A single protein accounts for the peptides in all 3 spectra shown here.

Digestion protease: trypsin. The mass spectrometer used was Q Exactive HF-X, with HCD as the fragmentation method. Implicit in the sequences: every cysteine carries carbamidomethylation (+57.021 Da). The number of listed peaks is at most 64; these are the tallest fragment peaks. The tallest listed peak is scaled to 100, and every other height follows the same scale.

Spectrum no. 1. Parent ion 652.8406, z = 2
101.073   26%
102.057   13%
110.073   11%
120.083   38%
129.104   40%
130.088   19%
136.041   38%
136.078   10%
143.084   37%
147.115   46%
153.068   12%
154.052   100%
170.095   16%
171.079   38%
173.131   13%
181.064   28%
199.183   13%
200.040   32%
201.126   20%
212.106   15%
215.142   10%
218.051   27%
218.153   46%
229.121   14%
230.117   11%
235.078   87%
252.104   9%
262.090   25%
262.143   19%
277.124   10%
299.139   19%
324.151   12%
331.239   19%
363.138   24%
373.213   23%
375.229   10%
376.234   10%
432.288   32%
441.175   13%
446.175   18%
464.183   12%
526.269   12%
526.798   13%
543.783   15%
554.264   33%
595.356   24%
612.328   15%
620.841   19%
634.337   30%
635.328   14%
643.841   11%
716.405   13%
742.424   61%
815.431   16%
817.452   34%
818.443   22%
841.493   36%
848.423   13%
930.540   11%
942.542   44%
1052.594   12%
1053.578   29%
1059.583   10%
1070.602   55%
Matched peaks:
- 147.12: y1 +K
- 218.15: y2 +A
- 331.24: y3 +I
- 432.29: y4 +T
- 595.36: y5 +Y
- 742.42: y6 +F
- 841.49: y7 +V
- 942.54: y8 +T
- 1070.60: y9 +Q
- 235.08: b2 +SM(+15.99)
- 363.14: b3 +Q
- 464.18: b4 +T
- 129.10: y1-H2O
- 130.09: y1-NH3
- 201.13: y2-NH3
- 1052.59: y9-H2O
- 1053.58: y9-NH3
- 526.80: y9-H2O(2+)
- 171.08: b2-CH4SO
- 299.14: b3-CH4SO
- 446.18: b4-H2O
- 620.84: prec-CH4SO(2+)
- 643.84: prec-H2O(2+)
- 212.11: internal-QT-H2O
- 215.14: internal-TI
- 230.12: internal-QT
- 101.07: imm(Q)
- 120.08: imm(F)
- 136.08: imm(Y)
Rank 1: SM(+15.99)QTVFYTIAK, probability 99%

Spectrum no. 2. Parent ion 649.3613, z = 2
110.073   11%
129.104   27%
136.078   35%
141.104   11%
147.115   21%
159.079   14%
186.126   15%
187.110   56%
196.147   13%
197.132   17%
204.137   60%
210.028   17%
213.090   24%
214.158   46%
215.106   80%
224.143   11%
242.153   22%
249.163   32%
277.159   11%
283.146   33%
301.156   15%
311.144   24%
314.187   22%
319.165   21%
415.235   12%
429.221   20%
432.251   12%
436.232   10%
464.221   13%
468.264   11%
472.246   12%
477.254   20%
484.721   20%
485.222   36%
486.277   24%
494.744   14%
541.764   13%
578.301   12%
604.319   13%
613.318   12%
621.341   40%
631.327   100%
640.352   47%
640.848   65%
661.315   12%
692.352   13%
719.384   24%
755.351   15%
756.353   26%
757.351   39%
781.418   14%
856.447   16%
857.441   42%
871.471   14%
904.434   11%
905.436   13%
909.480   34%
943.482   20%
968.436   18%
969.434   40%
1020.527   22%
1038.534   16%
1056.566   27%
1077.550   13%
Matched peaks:
- 147.12: y1 +K
- 204.14: y2 +G
- 319.17: y3 +D
- 432.25: y4 +L
- 719.38: y7 +GMV
- 856.45: y8 +H
- 943.48: y9 +S
- 472.25: y9(2+)
- 1056.57: y10 +L
- 242.15: b2 +QI
- 129.10: y1-H2O
- 186.13: y2-H2O
- 187.11: y2-NH3
- 301.16: y3-H2O
- 224.14: b2-H2O
- 1077.55: b10-NH3
- 214.16: a2
- 640.35: prec-H2O(2+)
- 640.85: prec-NH3(2+)
- 110.07: imm(H)
Rank 1: QILSHGMVLDGK, probability 99%

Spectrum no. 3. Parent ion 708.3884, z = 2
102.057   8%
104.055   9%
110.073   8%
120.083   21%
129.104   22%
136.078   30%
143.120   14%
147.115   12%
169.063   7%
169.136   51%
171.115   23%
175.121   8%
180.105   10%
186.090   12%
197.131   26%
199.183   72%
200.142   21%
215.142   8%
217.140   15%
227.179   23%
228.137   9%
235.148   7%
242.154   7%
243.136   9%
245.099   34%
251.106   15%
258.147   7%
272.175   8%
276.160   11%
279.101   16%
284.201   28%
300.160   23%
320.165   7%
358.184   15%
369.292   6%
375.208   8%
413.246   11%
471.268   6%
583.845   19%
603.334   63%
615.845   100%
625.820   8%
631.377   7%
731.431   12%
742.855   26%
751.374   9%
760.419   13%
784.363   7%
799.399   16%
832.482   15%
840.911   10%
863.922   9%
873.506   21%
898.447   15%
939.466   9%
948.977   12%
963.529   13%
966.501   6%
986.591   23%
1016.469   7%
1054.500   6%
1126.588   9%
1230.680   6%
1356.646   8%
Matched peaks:
- 147.12: y1 +K
- 276.16: y2 +E
- 631.38: y5 +LLE
- 760.42: y6 +E
- 873.51: y7 +I
- 986.59: y8 +I
- 1230.68: y10 +PM(+15.99)
- 615.85: y10(2+)
- 186.09: b2 +AN
- 129.10: y1-H2O
- 258.15: y2-H2O
- 583.85: y10-CH4SO(2+)
- 169.06: b2-NH3
- 358.18: internal-PM(+15.99)I
- 471.27: internal-PM(+15.99)II
- 102.06: imm(E)
- 104.06: imm(M)
Rank 1: ANPM(+15.99)IIELLEEK, probability 99%

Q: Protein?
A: Isoleucine--tRNA ligase (ileS, A0A1D2JR27, Brochothrix thermosphacta).

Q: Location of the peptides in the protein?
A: ANPMIIELLEEK (368-379), QILSHGMVLDGK (579-590), SMQTVFYTIAK (738-748).

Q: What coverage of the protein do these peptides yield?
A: Sequence coverage is 4% (35 of 926 residues).